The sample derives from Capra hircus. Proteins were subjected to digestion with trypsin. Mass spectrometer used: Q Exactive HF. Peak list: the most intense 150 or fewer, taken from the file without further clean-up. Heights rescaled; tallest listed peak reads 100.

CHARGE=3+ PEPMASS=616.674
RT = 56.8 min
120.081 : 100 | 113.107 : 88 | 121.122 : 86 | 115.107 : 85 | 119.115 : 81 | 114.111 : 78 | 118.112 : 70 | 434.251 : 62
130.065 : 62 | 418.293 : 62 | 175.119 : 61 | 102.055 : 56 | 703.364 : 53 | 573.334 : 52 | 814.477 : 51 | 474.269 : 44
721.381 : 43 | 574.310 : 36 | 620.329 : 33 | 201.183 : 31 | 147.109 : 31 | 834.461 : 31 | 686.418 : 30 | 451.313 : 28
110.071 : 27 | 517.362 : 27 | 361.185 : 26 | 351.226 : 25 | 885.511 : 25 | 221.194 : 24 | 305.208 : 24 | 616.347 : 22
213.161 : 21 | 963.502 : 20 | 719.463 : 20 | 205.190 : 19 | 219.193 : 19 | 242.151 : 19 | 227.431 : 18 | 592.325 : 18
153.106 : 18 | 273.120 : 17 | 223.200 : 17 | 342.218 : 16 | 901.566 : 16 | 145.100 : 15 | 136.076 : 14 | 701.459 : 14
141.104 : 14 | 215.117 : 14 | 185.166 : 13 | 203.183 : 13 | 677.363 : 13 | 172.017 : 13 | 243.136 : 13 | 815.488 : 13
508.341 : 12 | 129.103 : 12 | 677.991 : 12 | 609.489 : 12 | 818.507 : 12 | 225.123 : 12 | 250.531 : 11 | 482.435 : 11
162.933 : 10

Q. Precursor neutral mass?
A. 1847.000 Da; that is (m/z − 1.00728) times 3.

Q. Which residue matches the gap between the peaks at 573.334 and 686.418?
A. The gap amounts to 113.084; the matching residue is leucine or isoleucine (L/I) at residue mass 113.084.

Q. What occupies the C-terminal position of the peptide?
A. R = arginine.

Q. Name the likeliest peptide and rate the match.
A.
1) (+304.21)-EWTLEAGALVLADR (prob. 99%)

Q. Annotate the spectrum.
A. {"102.055": "imm(E)", "113.107": "tag reporter", "114.111": "tag reporter", "115.107": "tag reporter", "118.112": "tag reporter", "119.115": "tag reporter", "121.122": "tag reporter", "175.119": "y1+", "242.151": "internal GAL", "273.120": "y2-NH3+", "361.185": "y3+", "434.251": "b1+", "474.269": "y4+", "573.334": "y5+", "620.329": "b2+", "686.418": "y6+", "703.364": "b3-H2O+", "721.381": "b3+", "814.477": "y8+", "815.488": "y8+ iso1", "834.461": "b4+", "885.511": "y9+", "963.502": "b5+"}